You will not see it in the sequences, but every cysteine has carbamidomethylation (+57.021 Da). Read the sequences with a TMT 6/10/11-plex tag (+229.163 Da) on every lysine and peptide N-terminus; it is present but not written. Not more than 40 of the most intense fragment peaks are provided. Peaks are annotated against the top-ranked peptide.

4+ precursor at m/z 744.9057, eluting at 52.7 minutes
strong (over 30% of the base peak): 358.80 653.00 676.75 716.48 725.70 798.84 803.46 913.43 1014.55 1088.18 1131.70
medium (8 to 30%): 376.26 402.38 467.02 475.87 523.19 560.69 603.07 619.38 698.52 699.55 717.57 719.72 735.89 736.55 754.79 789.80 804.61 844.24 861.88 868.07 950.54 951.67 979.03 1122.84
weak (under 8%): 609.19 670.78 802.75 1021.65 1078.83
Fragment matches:
1014.55: b16 2+
716.48: y4
913.43: b14 2+
358.80: y4 2+
803.46: y5
798.84: b12 2+
402.38: y5 2+
979.03: b15 2+
717.57: y4 13C
950.54: y6
804.61: y5 13C
376.26: y1
619.38: y3
475.87: y6 2+
951.67: y6 13C
698.52: b10 2+ or y4-H2O
1078.83: b17-H2O 2+
1021.65: y7
Sequences that fit: {"QVQNLVFHSLTVTQMAFSPNEK": 0.90}
Elemental formula: C128[13C]8H216N32[15N]2O38S; Monoisotopic mass: 2975.5945 Da; Mass error: -0.3 ppm; Matched intensity: 46%; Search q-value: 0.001; Taxon: Homo sapiens; Observed mass: 2975.594 Da; Stretches of unproven order: Q1-V12, T13-Q14, N20-E21

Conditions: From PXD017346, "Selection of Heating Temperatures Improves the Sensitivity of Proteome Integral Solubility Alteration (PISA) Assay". Species sampled: Homo sapiens. Conditions of this sample: material: cell line lysate. The proteins had been digested by trypsin. MS instrument: Orbitrap Fusion | fragmentation: CID. Expect fragment mass errors of up to 0.5 m/z.